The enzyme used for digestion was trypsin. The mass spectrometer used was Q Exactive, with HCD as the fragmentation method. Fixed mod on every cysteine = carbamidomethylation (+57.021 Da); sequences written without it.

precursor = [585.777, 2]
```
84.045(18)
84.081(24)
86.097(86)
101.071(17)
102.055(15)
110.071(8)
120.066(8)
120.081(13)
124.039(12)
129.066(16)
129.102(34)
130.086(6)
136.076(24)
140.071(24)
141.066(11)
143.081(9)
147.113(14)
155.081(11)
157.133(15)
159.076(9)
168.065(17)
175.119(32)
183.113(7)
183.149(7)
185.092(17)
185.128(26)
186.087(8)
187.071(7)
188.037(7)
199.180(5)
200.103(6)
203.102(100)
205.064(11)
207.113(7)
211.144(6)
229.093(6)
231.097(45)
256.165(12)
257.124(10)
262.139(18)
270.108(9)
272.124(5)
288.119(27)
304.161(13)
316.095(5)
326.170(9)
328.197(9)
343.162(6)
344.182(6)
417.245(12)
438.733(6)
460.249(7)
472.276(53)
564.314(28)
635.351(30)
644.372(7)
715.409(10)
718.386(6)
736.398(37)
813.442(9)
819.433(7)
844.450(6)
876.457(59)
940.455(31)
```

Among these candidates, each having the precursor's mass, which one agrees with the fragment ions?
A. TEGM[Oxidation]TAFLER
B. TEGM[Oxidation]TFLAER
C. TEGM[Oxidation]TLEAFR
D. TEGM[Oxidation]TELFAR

TEGM[Oxidation]TAFLER (A). b and y ions that find a matching peak: 9 for A, 7 for B, 6 for C and 6 for D.

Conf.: near certain
Interpreted peaks:
- 84.05: E-H2O immonium
- 86.10: L/I immonium
- 102.06: E immonium
- 120.08: F immonium
- 159.08: int. EG-CO
- 175.12: y1
- 187.07: int. EG
- 203.10: a2
- 205.06: int. GM[Oxidation]
- 231.10: b2
- 270.11: b3-H2O
- 288.12: b3
- 304.16: y2
- 417.25: y3
- 564.31: y4
- 635.35: y5
- 718.39: y6-H2O
- 736.40: y6
- 819.43: y7-CH4SO
- 876.46: y8-CH4SO
- 940.46: y8